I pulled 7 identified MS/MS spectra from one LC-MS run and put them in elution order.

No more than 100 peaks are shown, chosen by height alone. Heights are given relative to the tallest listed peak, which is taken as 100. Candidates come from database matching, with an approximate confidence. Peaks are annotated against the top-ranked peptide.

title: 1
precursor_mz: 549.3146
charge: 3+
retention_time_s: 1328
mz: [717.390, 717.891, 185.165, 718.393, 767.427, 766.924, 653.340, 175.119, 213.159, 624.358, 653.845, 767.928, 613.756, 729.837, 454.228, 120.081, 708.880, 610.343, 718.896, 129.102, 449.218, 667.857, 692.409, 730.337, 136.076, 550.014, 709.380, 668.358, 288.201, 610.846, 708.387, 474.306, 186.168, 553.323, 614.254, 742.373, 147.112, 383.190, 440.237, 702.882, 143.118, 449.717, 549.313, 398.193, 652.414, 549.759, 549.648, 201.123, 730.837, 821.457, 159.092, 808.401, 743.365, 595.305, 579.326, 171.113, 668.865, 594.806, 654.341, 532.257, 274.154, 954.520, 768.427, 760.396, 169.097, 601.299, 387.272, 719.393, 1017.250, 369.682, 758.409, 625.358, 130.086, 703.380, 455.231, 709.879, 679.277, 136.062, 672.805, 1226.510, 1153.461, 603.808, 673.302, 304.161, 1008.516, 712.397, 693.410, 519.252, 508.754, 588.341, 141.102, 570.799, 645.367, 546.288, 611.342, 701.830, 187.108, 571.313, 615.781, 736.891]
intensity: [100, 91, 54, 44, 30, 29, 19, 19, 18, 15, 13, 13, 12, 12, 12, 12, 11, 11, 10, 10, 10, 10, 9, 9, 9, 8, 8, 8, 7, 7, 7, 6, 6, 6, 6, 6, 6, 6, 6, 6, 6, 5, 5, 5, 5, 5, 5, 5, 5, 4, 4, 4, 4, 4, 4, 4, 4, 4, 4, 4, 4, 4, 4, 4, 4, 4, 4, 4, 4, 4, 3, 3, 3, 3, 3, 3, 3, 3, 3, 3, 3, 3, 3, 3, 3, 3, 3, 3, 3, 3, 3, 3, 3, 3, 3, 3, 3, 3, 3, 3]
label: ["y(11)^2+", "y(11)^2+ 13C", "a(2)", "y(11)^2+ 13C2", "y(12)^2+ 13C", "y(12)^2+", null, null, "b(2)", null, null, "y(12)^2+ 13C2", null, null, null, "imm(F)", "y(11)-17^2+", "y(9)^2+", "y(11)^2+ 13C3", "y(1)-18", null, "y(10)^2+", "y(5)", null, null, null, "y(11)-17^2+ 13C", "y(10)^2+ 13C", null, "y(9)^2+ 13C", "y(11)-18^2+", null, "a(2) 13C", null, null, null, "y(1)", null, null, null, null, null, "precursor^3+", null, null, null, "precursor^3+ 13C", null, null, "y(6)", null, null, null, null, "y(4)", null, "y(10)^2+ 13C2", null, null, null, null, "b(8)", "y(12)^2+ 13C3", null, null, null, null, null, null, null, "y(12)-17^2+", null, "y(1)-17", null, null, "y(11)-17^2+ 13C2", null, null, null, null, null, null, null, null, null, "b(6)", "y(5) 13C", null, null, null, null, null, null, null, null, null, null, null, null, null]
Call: LVVDRELEIERFK - 0.99
Modified residues: none
Explained intensity: 60%
Measured neutral mass: 1644.922 Da
Residues the ladder does not order: R5-E6, E10-F12

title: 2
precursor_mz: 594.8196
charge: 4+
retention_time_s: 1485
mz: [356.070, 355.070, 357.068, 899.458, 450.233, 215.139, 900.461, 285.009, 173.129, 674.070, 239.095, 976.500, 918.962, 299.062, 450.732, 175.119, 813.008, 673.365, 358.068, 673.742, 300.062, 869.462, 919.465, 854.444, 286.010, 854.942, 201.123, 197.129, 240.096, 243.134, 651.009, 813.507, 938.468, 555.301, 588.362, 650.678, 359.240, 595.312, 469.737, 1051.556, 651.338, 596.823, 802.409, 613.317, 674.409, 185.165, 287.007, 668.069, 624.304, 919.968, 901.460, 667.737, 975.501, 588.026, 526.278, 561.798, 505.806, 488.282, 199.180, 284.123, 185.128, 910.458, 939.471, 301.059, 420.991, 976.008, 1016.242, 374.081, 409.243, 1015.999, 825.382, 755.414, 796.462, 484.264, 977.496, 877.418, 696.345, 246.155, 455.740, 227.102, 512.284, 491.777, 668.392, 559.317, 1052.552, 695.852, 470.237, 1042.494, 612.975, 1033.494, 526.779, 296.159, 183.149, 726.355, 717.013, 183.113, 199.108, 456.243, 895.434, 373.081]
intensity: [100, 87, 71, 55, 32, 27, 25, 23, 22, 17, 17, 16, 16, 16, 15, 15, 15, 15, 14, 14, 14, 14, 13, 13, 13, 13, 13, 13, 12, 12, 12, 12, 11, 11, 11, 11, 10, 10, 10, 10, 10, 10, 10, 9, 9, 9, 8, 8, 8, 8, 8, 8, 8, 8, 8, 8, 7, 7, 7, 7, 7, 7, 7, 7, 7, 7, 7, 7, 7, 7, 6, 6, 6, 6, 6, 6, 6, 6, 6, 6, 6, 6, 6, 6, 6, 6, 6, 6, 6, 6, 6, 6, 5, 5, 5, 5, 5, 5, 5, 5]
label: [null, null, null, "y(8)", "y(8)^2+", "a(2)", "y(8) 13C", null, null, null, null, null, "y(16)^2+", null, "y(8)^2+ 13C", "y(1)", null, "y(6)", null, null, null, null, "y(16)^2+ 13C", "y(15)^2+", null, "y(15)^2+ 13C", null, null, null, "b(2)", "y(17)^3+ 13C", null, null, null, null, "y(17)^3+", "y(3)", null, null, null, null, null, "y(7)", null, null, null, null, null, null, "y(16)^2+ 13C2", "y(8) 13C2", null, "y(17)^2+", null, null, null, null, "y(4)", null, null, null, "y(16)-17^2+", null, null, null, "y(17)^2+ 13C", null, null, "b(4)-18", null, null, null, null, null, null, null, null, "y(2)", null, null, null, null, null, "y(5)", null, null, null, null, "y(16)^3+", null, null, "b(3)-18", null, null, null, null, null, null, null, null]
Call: ELALLETTAREHLPENAEIAR - 0.99
Modified residues: none
Explained intensity: 29%
Measured neutral mass: 2375.249 Da
Residues the ladder does not order: E1-L2, A3-L4, T7-L13

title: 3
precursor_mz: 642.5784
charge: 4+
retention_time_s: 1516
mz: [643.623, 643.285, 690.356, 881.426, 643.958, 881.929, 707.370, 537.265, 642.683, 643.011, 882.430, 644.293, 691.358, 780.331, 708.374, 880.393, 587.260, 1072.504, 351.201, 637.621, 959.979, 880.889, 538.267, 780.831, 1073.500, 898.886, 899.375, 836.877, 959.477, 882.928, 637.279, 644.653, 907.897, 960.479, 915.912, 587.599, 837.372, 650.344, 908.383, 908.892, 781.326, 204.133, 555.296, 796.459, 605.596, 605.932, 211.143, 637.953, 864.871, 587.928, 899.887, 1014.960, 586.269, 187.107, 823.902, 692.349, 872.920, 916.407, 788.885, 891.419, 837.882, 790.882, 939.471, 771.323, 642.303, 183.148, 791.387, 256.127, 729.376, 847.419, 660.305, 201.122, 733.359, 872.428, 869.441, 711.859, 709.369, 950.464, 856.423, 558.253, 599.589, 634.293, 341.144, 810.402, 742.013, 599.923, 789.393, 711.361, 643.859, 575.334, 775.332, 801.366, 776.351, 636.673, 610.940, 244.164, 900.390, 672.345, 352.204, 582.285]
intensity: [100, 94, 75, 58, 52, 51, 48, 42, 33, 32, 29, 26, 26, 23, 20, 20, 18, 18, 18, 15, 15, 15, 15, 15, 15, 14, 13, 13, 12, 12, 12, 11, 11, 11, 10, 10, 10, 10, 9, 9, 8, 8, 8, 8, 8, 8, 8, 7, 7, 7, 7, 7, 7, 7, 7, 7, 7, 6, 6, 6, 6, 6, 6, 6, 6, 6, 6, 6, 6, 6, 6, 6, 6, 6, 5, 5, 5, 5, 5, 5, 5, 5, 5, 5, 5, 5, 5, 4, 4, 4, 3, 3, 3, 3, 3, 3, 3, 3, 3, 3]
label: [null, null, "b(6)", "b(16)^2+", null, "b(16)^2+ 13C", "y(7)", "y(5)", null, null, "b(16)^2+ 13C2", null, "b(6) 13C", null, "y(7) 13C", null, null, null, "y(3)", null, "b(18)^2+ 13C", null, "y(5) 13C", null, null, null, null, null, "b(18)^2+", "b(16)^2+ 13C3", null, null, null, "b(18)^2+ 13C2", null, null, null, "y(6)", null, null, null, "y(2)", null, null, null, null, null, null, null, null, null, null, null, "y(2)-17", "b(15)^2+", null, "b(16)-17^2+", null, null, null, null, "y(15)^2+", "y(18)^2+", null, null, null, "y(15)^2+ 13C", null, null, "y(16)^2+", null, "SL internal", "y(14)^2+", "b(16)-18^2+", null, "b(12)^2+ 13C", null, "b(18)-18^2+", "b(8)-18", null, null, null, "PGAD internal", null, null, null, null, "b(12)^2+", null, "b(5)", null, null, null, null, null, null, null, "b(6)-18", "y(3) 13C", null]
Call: LRSFADPSLDRYPGADVGIGEFGK - 0.99
Modified residues: none
Explained intensity: 40%
Measured neutral mass: 2566.284 Da
Residues the ladder does not order: L1-A5, P7-S8, R11-Y12, P13-A15, G20-E21, G23-K24

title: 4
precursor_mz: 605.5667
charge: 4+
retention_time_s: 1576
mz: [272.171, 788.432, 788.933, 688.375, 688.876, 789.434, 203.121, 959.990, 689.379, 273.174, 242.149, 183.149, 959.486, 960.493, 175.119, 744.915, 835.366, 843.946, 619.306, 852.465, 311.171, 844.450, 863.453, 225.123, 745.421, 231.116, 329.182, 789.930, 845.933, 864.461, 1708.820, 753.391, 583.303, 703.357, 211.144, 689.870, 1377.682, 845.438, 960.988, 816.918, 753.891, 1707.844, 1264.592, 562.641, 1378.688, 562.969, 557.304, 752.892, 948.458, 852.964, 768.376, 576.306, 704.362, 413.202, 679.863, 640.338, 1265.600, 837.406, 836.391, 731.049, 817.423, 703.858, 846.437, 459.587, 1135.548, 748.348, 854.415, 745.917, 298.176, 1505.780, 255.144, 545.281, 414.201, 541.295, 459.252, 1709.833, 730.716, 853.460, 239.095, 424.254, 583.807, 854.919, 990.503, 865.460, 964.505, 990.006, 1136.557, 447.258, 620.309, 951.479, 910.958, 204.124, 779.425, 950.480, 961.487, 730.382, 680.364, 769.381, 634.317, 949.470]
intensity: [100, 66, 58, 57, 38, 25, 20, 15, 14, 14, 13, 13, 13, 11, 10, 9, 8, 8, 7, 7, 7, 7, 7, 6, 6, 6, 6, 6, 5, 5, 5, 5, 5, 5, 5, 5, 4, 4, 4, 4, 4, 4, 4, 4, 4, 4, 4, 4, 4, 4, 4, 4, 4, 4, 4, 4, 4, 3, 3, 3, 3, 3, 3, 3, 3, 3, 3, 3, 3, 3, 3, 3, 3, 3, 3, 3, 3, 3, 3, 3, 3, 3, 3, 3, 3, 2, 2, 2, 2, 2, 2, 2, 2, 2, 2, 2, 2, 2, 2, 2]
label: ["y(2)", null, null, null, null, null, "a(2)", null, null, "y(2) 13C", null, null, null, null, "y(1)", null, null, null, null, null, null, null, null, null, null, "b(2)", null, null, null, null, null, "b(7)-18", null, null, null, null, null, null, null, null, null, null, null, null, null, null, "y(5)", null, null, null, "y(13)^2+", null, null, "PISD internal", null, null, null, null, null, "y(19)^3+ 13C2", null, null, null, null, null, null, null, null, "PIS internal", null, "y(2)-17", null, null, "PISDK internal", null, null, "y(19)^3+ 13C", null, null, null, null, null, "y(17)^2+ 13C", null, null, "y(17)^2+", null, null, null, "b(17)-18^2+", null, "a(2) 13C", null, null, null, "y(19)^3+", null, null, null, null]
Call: VMPISDKLEGDRFFVQGIDPR - 0.90
Modified residues: none
Explained intensity: 24%
Measured neutral mass: 2418.238 Da
Residues the ladder does not order: V1-M2, P3-I4, S5-L8, E9-Q16, G17-D19

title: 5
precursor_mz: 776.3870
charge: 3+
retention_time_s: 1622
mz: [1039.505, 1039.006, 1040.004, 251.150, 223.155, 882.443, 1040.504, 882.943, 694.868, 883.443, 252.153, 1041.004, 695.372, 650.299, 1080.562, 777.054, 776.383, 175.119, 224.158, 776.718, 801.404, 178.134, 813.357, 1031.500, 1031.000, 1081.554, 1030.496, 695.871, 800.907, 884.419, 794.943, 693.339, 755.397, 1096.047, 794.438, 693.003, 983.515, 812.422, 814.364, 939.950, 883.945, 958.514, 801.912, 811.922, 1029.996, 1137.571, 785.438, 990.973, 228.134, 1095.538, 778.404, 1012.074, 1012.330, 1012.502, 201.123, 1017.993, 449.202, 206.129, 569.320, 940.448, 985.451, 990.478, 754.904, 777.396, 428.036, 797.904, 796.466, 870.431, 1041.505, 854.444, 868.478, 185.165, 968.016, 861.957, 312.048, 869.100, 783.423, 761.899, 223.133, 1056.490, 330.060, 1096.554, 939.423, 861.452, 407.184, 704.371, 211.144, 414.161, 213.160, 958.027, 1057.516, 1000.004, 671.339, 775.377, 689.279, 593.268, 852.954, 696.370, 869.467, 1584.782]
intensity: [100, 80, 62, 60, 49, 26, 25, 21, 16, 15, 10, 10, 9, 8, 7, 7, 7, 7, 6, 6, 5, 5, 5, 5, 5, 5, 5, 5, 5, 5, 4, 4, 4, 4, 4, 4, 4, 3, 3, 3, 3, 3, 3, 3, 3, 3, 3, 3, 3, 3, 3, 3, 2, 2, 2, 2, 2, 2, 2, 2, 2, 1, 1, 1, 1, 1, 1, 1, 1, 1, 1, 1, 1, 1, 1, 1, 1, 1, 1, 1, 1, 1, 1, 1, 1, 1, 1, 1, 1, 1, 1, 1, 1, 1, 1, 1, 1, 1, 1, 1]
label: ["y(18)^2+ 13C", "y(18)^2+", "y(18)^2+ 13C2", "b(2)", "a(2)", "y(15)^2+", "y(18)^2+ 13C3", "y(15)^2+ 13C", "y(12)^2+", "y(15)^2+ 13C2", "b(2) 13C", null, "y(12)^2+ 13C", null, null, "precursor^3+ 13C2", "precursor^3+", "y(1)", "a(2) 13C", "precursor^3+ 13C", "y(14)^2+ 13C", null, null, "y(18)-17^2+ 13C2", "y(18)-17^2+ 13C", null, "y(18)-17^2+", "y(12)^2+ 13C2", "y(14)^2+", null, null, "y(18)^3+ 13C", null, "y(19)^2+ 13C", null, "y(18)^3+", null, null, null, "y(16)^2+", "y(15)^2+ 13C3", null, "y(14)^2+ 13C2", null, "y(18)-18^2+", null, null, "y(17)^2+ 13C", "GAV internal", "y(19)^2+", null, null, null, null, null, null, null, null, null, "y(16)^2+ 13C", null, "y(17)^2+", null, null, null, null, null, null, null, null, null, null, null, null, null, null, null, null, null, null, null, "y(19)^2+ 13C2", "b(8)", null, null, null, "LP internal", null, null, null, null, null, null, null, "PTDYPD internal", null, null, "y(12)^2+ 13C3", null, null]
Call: HLPTDYPDMGAVERVEQTLR - 0.90
Modified residues: none
Explained intensity: 80%
Measured neutral mass: 2326.139 Da
Residues the ladder does not order: P7-D8, M9-L19

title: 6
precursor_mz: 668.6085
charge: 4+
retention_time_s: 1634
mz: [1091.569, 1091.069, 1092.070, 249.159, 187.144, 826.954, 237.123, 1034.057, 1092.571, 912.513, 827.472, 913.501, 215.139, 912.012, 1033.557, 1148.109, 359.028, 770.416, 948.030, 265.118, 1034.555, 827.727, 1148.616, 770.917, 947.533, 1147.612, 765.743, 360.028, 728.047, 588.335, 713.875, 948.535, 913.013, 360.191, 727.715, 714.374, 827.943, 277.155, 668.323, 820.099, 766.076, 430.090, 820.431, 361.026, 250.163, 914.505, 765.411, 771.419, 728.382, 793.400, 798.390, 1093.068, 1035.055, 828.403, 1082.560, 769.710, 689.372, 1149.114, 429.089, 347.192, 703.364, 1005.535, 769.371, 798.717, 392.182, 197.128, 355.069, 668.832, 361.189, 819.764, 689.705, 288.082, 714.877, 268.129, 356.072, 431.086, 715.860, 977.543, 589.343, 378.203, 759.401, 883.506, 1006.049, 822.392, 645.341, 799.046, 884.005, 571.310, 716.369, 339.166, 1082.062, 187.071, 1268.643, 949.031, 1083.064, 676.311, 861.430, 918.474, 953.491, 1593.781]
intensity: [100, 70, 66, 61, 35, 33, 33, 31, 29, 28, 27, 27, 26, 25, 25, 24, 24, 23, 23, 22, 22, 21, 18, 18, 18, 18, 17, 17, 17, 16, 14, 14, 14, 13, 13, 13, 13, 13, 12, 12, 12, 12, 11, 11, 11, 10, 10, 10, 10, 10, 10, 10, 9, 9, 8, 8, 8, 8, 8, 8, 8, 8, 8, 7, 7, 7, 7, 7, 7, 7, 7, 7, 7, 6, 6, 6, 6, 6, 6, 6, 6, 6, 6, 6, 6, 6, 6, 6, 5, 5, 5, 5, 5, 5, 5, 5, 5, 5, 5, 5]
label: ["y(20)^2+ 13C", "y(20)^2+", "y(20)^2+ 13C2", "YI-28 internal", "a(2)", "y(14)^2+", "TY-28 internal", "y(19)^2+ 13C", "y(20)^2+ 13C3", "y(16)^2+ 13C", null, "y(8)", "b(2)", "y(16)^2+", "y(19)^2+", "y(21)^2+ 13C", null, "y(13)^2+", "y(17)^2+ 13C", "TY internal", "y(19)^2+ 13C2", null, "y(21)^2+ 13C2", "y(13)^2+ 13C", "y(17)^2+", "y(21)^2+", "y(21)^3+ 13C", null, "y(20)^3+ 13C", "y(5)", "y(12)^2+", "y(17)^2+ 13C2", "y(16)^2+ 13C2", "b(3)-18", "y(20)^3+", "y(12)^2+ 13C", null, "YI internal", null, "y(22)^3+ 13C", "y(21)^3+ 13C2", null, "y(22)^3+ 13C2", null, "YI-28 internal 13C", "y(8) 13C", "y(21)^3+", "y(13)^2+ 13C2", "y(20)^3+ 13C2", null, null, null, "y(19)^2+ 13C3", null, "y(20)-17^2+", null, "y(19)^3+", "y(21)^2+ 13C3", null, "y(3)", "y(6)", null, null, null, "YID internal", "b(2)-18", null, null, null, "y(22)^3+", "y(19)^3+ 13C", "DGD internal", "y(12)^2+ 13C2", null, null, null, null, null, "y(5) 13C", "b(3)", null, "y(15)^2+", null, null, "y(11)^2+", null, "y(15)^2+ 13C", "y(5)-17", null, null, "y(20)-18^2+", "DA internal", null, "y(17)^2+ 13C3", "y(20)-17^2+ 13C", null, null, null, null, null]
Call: ITYIDGDAGILLHRGYPIDQLAEK - 0.99
Modified residues: none
Explained intensity: 78%
Measured neutral mass: 2670.405 Da
Residues the ladder does not order: I1-T2, G6-D7, R14-Y16, P17-I18, Q20-L21, A22-K24

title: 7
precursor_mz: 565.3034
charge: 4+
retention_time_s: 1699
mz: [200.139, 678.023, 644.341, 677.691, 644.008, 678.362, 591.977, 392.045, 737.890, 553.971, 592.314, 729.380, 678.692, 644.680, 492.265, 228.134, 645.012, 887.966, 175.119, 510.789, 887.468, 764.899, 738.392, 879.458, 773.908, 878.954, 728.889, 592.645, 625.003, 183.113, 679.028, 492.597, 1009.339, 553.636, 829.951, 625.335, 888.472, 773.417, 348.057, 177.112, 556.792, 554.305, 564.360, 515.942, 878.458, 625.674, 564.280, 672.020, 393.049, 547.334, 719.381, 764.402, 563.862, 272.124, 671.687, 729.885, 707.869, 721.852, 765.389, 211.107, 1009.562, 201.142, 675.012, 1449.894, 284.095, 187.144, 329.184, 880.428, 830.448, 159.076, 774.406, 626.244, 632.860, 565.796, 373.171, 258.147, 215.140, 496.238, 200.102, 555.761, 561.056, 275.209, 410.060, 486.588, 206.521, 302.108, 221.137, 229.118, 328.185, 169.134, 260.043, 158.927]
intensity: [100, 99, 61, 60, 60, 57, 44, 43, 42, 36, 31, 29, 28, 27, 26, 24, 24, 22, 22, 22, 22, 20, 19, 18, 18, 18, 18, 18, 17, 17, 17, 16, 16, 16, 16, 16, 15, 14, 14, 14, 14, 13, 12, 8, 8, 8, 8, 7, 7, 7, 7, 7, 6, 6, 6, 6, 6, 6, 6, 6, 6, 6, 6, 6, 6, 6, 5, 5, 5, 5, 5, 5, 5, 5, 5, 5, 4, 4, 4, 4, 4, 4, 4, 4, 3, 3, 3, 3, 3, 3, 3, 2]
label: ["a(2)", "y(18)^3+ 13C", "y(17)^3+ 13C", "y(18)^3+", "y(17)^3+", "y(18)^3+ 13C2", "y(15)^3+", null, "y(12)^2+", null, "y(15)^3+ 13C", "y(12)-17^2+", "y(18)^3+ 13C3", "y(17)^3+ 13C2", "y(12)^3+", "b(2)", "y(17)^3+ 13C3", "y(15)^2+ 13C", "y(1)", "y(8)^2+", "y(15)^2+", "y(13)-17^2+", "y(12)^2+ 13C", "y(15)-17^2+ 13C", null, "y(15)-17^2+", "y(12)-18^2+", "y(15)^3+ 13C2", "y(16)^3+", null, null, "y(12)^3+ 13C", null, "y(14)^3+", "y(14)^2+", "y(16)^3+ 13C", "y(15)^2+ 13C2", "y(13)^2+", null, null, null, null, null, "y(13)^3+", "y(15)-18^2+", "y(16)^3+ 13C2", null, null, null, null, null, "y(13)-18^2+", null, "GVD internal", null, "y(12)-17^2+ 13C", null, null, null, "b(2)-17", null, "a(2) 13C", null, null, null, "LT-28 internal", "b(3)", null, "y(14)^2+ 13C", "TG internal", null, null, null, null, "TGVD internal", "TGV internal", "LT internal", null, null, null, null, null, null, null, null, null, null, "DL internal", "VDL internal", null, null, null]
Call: NLTGVDLAPEIDRFVTRGER - 0.90
Modified residues: none
Explained intensity: 75%
Measured neutral mass: 2257.184 Da
Residues the ladder does not order: N1-L2, P9-D12, R13-E19

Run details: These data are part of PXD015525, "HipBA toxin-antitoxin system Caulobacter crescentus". The material is from Caulobacter vibrioides NA1000. Cells lysed by pressure disruption, TCA/acetone protein precipitation, Lys-C/trypsin digestion, SCX fractionation, Fe-IMAC phosphopeptide enrichment; nano-LC C18 reversed phase, Q Exactive data-dependent MS/MS, positive mode. Recorded for this sample: strain: NA1000; material: cells; genotype: wild type; time: exponential phase; medium: PYE; extract: SCX fraction, IMAC phosphopeptide enrichment. Digestion: trypsin. The mass spectrometer used was Q Exactive, with HCD as the fragmentation method.